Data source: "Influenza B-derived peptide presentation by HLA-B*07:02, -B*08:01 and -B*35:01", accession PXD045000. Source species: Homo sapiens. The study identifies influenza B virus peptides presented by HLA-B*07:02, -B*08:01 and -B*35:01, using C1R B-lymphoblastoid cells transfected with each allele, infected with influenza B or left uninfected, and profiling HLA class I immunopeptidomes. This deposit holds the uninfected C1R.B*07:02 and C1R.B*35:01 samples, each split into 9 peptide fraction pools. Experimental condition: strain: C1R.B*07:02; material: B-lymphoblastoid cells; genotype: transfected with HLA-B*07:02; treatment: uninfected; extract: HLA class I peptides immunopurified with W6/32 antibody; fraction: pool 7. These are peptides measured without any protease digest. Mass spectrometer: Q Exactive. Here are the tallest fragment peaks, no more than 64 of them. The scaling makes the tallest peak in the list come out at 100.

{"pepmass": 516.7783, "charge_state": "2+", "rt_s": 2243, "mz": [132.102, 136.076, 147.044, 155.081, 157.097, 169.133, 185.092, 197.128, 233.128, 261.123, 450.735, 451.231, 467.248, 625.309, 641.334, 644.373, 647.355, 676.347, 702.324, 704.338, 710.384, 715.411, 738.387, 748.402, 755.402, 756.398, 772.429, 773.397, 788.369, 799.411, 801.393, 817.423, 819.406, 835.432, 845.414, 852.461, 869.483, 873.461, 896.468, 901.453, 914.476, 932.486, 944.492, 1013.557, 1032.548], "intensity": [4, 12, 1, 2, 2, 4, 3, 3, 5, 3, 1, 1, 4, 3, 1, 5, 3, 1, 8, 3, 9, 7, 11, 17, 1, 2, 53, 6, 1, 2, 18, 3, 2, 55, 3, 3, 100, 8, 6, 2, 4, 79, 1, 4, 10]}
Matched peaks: 132.10 [y1], 644.37 [y5], 715.41 [y6], 772.43 [y7], 869.48 [y8], 261.12 [b2], 788.37 [b7], 901.45 [b8], 451.23 [b8 2+], 755.40 [y7-NH3], 852.46 [y8-NH3], 233.13 [a2], 873.46 [a8], 1032.55 [parent], 155.08 [int(PG)], 625.31 [int(PGAERN)], 136.08 [Imm-Y]
Candidate: YPGAERNLL [0.99]
Elemental formula: C46H73N13O14
Cleavages seen: 6 of 8
From protein: Zinc finger protein 738 (ZNF738, Q8NE65)
Location: 17-25
Neutral mass: 1031.542 Da